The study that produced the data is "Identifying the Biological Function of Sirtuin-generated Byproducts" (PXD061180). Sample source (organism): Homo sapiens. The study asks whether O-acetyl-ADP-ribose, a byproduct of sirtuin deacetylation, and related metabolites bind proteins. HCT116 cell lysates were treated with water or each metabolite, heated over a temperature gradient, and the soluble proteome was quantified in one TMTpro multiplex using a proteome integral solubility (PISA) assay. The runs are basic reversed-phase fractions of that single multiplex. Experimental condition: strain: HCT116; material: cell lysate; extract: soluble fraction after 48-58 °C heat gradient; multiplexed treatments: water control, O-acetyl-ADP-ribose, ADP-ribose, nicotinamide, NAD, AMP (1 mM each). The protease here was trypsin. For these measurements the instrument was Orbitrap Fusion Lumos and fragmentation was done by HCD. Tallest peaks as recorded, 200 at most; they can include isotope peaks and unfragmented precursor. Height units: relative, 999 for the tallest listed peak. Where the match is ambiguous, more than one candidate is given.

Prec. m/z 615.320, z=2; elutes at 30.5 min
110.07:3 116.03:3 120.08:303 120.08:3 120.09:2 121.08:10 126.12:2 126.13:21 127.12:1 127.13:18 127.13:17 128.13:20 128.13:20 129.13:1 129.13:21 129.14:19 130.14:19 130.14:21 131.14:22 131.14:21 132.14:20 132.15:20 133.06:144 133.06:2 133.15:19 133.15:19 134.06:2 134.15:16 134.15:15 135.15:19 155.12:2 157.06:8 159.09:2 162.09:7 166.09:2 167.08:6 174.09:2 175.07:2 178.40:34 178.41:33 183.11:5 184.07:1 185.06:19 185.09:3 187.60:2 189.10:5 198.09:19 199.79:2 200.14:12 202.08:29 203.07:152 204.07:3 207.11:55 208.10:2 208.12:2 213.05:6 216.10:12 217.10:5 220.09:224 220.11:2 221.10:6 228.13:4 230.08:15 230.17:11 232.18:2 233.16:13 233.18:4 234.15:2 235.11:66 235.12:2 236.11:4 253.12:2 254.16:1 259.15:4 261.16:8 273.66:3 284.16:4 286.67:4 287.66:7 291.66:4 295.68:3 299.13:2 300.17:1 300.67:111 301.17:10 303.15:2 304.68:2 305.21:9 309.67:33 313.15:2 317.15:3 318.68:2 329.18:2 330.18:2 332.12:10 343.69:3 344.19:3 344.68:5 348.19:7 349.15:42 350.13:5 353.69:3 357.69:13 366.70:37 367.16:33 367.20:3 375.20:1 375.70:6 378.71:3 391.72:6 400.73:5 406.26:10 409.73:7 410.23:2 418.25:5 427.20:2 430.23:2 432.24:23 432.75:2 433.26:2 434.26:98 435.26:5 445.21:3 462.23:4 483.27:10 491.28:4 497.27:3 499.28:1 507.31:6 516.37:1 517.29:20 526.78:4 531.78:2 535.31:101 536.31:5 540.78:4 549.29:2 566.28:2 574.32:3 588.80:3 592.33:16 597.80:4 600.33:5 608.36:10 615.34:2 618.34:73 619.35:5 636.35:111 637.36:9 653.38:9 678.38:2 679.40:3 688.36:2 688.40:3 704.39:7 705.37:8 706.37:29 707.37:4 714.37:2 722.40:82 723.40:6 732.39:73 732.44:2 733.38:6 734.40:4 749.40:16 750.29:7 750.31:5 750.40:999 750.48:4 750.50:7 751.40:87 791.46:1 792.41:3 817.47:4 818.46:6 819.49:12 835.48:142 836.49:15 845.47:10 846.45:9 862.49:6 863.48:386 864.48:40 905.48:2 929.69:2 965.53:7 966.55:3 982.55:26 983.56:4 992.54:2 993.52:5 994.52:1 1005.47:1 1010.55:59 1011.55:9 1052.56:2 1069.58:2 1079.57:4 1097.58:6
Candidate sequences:
1. (+304.21)-ETTNIFSN (0.99)
Mods: a TMTpro tag on the N-terminus | Chemical formula: C47[13C]7H85N11[15N]2O19 | Calculated mass: 1228.6260 Da | Bond coverage: 7 of 7 | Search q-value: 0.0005 | Measured neutral mass: 1228.625 Da
Ion assignments: 220.09 y(2), 367.16 y(3), 434.26 b(1), 535.31 b(2), 636.35 b(3), 750.40 b(4), 863.48 b(5), 1010.55 b(6), 1097.58 b(7), 116.03 y(1)-NH3, 202.08 y(2)-H2O, 203.07 y(2)-NH3, 349.15 y(3)-H2O, 350.13 y(3)-NH3, 462.23 y(4)-H2O, 517.29 b(2)-H2O, 618.34 b(3)-H2O, 732.39 b(4)-H2O, 845.47 b(5)-H2O, 846.45 b(5)-NH3, 992.54 b(6)-H2O, 993.52 b(6)-NH3, 1079.57 b(7)-H2O, 406.26 a(1), 507.31 a(2), 608.36 a(3), 722.40 a(4), 835.48 a(5), 982.55 a(6), 1069.58 a(7), 198.09 internal-TN-H2O, 200.14 internal-NI-CO, 207.11 internal-FS-CO, 216.10 internal-TN, 217.10 internal-FS-H2O, 228.13 internal-NI, 233.16 internal-IF-CO, 235.11 internal-FS, 261.16 internal-IF, 299.13 internal-TTN-H2O, 317.15 internal-TTN, 329.18 internal-TNI, 330.18 internal-IFS-H2O, 348.19 internal-IFS, 375.20 internal-NIF, 430.23 internal-TTNI, 120.08 immonium F, 305.21 tag ion, 126.12 tag reporter, 126.13 tag reporter, 127.12 tag reporter, 127.13 tag reporter, 127.13 tag reporter, 128.13 tag reporter, 128.13 tag reporter, 129.13 tag reporter, 129.13 tag reporter, 129.14 tag reporter, 130.14 tag reporter, 130.14 tag reporter, 131.14 tag reporter, 131.14 tag reporter, 132.14 tag reporter, 132.15 tag reporter, 133.15 tag reporter, 133.15 tag reporter, 134.15 tag reporter, 134.15 tag reporter, 135.15 tag reporter, 121.08 immonium F M+1, 204.07 y(2)-NH3 M+1, 208.12 internal-FS-CO M+1, 221.10 y(2) M+1, 236.11 internal-FS M+1, 435.26 b(1) M+1, 536.31 b(2) M+1, 619.35 b(3)-H2O M+1, 637.36 b(3) M+1, 723.40 a(4) M+1, 751.40 b(4) M+1, 836.49 a(5) M+1, 864.48 b(5) M+1, 983.56 a(6) M+1, 994.52 b(6)-NH3 M+1, 1011.55 b(6) M+1